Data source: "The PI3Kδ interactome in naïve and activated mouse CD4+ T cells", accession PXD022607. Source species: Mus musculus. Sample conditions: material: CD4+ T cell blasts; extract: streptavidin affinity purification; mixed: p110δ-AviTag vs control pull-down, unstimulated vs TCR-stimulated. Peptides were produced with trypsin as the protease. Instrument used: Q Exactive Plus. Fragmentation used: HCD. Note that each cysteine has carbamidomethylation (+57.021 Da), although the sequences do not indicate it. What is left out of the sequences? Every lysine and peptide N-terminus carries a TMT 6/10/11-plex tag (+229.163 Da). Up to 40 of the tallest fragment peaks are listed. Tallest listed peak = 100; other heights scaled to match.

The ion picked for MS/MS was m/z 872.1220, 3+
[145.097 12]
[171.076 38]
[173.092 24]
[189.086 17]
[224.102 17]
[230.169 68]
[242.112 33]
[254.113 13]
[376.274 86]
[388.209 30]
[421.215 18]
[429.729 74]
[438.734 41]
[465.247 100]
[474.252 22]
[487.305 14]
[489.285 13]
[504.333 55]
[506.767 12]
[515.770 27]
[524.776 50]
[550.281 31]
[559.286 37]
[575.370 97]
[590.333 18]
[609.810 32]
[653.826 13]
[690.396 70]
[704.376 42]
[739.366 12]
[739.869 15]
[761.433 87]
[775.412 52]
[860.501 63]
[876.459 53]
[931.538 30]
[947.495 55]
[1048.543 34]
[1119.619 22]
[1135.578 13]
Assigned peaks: 376.274 is y1 +K | 504.333 is y2 +Q | 575.370 is y3 +A | 690.396 is y4 +D | 761.433 is y5 +A | 860.501 is y6 +V | 931.538 is y7 +A | 1119.619 is y9 +ST | 489.285 is b3 +GTT | 590.333 is b4 +T | 704.376 is b5 +N | 775.412 is b6 +A | 876.459 is b7 +T | 947.495 is b8 +A | 1048.543 is b9 +T | 1135.578 is b10 +S | 487.305 is y2-NH3 | 145.097 is int. AT-CO | 171.076 is int. TS-H2O | 173.092 is int. AT | 189.086 is int. TS | 230.169 is tag ion
Likeliest peptide: GTTTNATATSTSTASTAVADAQK [99%]
Elemental formula: C101[13C]8H186N28[15N]2O43
Calculated monoisotopic mass: 2613.3499 Da
Explained intensity: 63%
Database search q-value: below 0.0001
Neutral mass: 2613.344 Da
Stretches of unproven order: G1-T3, T11-A14, S15-T16